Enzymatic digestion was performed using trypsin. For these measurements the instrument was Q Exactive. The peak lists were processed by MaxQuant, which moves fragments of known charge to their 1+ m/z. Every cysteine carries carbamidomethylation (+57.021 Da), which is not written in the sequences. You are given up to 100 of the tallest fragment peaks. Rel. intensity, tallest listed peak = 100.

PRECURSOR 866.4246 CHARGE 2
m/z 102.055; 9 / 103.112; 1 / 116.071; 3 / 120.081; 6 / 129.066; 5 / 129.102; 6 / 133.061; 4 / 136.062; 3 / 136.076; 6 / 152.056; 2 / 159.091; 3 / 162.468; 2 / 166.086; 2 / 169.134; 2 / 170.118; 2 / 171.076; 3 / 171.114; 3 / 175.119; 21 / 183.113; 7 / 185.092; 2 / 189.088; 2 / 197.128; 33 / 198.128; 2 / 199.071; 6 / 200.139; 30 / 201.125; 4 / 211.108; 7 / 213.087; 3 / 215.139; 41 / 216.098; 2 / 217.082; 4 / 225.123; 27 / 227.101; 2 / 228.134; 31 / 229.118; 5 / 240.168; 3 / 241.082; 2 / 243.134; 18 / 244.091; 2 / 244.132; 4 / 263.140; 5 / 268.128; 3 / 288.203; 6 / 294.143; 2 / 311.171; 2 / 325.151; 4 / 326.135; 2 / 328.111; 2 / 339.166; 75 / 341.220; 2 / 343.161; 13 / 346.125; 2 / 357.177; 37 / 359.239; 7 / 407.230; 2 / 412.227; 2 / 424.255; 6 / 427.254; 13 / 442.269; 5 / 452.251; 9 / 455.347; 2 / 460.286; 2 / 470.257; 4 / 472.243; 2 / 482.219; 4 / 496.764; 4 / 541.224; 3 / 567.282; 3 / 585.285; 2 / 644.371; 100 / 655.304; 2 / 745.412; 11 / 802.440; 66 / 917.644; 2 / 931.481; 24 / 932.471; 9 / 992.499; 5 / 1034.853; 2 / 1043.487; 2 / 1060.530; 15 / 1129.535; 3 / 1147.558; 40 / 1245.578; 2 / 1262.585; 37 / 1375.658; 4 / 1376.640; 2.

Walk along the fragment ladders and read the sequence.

A precursor at m/z 866.4246 with charge 2+ means a neutral mass of 1730.835 Da.

y series, C-terminal residue first, counted from water plus a proton (19.018):
y1 175.119: +156.101 = R
y2 288.203: +113.084 = L/I
y3 359.239: +71.036 = A
y4 460.286: +101.047 = T
y6 644.371: +184.085 = a gap, perhaps P + S
y7 745.412: +101.041 = T
y8 802.440: +57.028 = G
y9 931.481: +129.041 = E
y10 1060.530: +129.049 = E
y11 1147.558: +87.028 = S
y12 1262.585: +115.027 = D
y13 1375.658: +113.073 = L/I
From the end of the y ladder to the whole peptide (MH+): 356.18 = a stretch that the mass alone does not identify

The b ions, taken from the N-terminus, build up from a proton (1.007):
b2 243.134: +242.127 = a gap, perhaps E + L/I, or K + N
b3 357.177: +114.043 = N
b4 470.257: +113.080 = L/I
b5 585.285: +115.028 = D

So far the sequence reads (242.127 Da)NLDSEEGT(184.085 Da)TALR, with masses in place of the unread parts. Any L could be I.

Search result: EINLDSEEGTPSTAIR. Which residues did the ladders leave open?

Gap 242.127 -> EI (242.127)
Gap 184.085 -> PS (184.085)
Its calculated mass is 1730.832 Da, and the precursor gives 1730.835.

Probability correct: 99%
Fragment assignments: 102.06 is a1, 171.08 is int(ST-H2O), 175.12 is y1, 185.09 is int(PS), 189.09 is int(ST), 199.07 is int(SE-H2O), 200.14 is int(IN-CO), 201.13 is int(LD-CO), 215.14 is a2, 217.08 is int(SE), 225.12 is b2-H2O, 228.13 is int(IN), 229.12 is int(LD), 243.13 is b2, 288.20 is y2, 328.11 is int(SEE-H2O), 339.17 is b3-H2O, 341.22 is int(INL), 343.16 is int(NLD), 346.13 is int(SEE), 357.18 is b3, 359.24 is y3, 442.27 is y4-H2O, 452.25 is b4-H2O, 460.29 is y4, 470.26 is b4, 567.28 is b5-H2O, 585.29 is b5, 644.37 is y6, 745.41 is y7, 802.44 is y8, 931.48 is y9, 1043.49 is y10-NH3, 1060.53 is y10, 1129.54 is y11-H2O, 1147.56 is y11, 1262.59 is y12, 1375.66 is y13